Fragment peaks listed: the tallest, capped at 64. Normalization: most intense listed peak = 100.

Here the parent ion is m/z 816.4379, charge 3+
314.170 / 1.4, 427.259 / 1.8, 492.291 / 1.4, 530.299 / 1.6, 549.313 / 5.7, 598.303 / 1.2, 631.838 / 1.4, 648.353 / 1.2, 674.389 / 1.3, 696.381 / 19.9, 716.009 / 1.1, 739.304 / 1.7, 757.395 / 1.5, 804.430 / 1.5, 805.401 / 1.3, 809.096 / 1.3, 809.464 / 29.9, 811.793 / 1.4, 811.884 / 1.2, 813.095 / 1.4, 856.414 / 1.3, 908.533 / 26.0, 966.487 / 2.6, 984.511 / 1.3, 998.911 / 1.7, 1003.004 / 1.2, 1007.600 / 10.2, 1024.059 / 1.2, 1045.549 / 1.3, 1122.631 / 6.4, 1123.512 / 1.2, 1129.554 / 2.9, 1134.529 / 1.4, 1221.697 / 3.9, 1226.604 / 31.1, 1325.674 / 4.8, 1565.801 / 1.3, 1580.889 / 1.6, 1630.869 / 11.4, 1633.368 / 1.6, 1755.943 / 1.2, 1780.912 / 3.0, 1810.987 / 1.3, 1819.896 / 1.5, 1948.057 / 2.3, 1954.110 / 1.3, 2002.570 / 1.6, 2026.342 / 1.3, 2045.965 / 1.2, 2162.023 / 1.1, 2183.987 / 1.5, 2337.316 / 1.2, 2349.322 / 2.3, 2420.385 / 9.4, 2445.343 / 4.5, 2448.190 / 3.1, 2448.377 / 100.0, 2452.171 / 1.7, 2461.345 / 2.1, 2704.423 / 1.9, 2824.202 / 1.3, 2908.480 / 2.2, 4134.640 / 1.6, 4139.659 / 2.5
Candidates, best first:
#1 HVLAAGFLVVDVPYYEWLDLK [almost certain]
Modified residues: none
Elemental formula: C120H175N25O30
Mass error: -0.7 ppm
Protein match: FAST kinase domain-containing protein 4 (Tbrg4, Q91YM4)
Protein's organism: Mus musculus
Neutral mass: 2446.292 Da
Order not shown by the fragments: H1-A5, Y15-E16, W17-K21
Matched peaks:
314.170: internal VVD
492.291: b5
549.313: b6
674.389: y5
696.381: b7
739.304: internal PYYEW
809.464: b8
908.533: b9
966.487: y7
1007.600: b10
1122.631: b11
1129.554: y8
1221.697: b12
1226.604: y9
1325.674: y10

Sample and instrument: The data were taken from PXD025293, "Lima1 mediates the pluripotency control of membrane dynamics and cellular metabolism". The sample was sourced from Mus musculus. The sample: treatment: proximity-dependent biotinylation of Lima1 interactors; extract: anti-biotin antibody enrichment of biotinylated peptides. Proteolytic enzyme: trypsin. Measured on timsTOF Pro. These are deconvoluted peaks, so an ion of higher charge, the precursor included, can appear at its 1+ m/z.